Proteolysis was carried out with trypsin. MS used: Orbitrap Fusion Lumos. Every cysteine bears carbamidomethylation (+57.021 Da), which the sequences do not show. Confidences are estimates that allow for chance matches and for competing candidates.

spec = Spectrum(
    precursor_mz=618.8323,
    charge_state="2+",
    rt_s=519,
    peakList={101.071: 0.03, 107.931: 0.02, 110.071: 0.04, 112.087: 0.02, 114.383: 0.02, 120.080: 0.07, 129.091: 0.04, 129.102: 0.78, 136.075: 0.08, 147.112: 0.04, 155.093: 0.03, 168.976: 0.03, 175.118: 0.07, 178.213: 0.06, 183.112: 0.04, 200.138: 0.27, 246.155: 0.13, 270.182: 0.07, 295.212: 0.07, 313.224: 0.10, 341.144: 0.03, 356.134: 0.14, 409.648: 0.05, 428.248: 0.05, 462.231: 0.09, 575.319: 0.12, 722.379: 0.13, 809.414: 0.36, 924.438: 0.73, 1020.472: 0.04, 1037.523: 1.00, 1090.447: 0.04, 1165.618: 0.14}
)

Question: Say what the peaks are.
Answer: y1 (175.12), y2 (246.16), y4 (462.23), y5 (575.32), y6 (722.38), y7 (809.41), y8 (924.44), y9 (1037.52), y10 (1165.62), b2 (200.14), b3 (313.22), b4 (428.25), b2-NH3 (183.11), b3-H2O (295.21), immonium R-NH3 (112.09), immonium F (120.08)

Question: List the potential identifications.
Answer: AKLDSFLSEAR [secure]

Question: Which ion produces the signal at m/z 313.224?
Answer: The identity of the m/z 313.224 peak is b3: the first 3 residues (AKL), charge 1+.